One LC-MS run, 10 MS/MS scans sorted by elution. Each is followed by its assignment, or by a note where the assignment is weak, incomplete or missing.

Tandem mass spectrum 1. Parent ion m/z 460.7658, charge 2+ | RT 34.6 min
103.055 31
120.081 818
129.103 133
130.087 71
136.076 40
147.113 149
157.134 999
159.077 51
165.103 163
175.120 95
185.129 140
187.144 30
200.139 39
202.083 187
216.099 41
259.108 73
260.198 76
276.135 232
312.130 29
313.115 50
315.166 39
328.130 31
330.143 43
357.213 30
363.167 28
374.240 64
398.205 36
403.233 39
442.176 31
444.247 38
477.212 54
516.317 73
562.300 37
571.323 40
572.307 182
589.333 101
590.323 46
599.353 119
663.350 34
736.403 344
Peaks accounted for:
  147.113 y1
  260.198 y2
  374.240 y3
  589.333 y5
  736.403 y6
  185.129 b2
  129.103 y1-H2O
  130.087 y1-NH3
  357.213 y3-NH3
  444.247 y4-NH3
  571.323 y5-H2O
  572.307 y5-NH3
  157.134 a2
  202.083 SN internal
  216.099 QS internal
  276.135 FQ internal
  312.130 QSN-H2O internal
  315.166 SNI internal
  330.143 QSN internal
  363.167 FQS internal
  477.212 FQSN internal
  120.081 F immonium
Likeliest peptide: AIFQSNIK
Estimated confidence: 90%
Other possibilities: n/a
Intensity explained: 79%

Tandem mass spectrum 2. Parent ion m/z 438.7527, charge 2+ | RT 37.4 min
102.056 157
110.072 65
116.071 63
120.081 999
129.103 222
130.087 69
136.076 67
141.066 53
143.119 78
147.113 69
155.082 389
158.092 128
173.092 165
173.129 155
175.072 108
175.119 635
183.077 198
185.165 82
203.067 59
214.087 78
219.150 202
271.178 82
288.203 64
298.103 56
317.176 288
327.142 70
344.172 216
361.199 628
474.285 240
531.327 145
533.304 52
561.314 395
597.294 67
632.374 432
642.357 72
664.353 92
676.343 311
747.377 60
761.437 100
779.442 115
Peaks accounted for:
  175.119 y1
  533.304 y5
  664.353 y6
  158.092 y1-NH3
  185.165 a2
Likeliest peptide: VLMLTSGR
Estimated confidence: 50%
Other possibilities: KDERISK selected as M+1 (10%)
Another sequence also explains some of the peaks.
Probably co-isolated: EADSIWR (2+), giving y2 361.199, y3 474.285, y4 561.314, y5 676.343, y6 747.377

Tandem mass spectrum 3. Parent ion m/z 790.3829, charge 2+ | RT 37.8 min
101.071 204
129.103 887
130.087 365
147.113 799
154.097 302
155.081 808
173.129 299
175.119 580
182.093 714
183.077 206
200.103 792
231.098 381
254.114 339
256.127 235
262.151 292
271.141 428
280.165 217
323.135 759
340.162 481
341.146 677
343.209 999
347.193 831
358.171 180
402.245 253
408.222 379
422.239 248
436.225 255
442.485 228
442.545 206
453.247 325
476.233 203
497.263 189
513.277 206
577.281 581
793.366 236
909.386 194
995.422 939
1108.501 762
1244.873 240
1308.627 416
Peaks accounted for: none
Likeliest peptide: unknown
Seems to contain ions of: QAASLLSDSETEAEK (2+), giving y1 147.113, b2 200.103, b3 271.141, y3 347.193, b4 358.171, y4 476.233, y5 577.281, y9 995.422, y10 1108.501

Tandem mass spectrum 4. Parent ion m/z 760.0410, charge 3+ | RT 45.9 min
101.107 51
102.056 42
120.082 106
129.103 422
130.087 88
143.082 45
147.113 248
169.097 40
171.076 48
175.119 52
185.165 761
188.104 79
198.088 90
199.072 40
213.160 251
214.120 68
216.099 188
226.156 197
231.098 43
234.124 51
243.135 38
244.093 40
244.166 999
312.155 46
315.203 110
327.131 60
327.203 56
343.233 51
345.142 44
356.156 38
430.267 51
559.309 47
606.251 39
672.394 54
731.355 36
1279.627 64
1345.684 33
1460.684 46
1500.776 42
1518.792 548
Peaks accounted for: none
Likeliest peptide: no confident match

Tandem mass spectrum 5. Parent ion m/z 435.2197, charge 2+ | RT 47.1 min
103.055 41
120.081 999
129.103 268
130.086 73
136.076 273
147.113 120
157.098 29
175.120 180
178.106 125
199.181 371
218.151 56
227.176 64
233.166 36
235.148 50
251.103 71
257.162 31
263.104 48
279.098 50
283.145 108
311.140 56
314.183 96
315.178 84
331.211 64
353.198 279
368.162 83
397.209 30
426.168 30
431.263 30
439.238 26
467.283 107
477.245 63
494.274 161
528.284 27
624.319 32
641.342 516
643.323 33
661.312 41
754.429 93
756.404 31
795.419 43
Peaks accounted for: none
Likeliest peptide: not identified

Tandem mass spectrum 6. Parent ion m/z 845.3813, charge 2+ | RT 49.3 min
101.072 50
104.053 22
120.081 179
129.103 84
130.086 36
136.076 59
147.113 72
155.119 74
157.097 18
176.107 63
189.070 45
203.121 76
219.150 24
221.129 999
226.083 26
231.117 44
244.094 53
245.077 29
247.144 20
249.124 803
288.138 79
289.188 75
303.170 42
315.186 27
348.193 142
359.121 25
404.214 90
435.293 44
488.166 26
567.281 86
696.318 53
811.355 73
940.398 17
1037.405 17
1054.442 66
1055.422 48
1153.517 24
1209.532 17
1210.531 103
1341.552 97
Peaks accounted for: none
Likeliest peptide: no peptide assigned

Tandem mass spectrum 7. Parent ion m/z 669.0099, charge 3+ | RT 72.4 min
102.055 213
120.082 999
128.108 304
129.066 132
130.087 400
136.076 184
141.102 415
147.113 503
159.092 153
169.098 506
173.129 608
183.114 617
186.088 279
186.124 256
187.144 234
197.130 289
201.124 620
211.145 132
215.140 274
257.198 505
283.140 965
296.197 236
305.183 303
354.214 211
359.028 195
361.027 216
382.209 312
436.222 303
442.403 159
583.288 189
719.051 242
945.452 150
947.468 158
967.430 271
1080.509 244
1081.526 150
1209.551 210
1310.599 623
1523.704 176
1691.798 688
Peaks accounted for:
  147.113 y1
  1691.798 y16
  201.124 b2
  130.087 y1-NH3
  183.114 b2-H2O
  296.197 b3-H2O
  173.129 a2
  120.082 F immonium
Likeliest peptide: TVLPC(+57.02)FNSTNPGAVLADTK
Estimated confidence: 35%
Other possibilities: n/a

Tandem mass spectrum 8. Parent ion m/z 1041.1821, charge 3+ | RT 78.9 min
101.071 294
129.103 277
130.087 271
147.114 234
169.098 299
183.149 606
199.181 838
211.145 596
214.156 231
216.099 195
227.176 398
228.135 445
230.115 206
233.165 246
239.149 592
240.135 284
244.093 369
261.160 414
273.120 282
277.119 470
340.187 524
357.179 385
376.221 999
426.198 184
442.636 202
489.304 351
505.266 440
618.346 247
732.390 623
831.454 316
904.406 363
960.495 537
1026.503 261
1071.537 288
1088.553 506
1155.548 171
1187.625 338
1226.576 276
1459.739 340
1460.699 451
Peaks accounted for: none
Likeliest peptide: no peptide assigned
Seems to contain ions of: IITDSMNEMASGAVQISNAVQEVNEITQK (3+), giving y1 147.114, b2 227.176, y3 376.221, y4 489.304, y5 618.346, y6 732.390, y7 831.454, b8 904.406, y8 960.495, y9 1088.553, y10 1187.625, y13 1459.739

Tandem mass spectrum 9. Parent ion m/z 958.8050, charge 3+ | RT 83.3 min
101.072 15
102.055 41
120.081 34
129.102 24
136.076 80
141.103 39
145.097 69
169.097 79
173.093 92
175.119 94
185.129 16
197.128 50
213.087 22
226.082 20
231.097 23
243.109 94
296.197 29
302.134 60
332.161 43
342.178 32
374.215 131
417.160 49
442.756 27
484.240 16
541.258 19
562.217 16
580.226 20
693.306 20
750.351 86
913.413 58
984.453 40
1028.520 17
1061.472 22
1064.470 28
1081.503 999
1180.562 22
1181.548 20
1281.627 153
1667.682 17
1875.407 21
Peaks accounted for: none
Likeliest peptide: none found
Seems to contain ions of: TAEDYLGETVTEAVITVPAYFNDAQR (3+), giving b2 173.093, y1 175.119, b3 302.134, y3 374.215, b4 417.160, b5 580.226, b6 693.306, y6 750.351, y7 913.413, y8 984.453, y9 1081.503, y11 1281.627

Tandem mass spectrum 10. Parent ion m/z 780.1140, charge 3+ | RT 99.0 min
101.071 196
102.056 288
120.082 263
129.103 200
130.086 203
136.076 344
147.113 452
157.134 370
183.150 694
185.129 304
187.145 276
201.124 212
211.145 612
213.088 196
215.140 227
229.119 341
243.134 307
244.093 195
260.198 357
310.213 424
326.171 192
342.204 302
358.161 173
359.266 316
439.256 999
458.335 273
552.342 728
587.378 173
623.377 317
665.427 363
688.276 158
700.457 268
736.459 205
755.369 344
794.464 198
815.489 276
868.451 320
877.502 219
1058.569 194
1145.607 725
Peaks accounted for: none
Likeliest peptide: not identified
Seems to contain ions of: IAPIVEILETLSDQDLEVVLK (3+), giving y1 147.113, b2 185.129, y2 260.198, y3 359.266, y4 458.335, y5 587.378, b6 623.377, y6 700.457, b7 736.459, y7 815.489, y9 1058.569, y10 1145.607

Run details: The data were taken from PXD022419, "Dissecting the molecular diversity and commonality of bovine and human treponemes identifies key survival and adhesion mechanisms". Conditions of this sample: material: cell pellet. The enzyme used for digestion was trypsin. Mass spectrometer used: Q Exactive.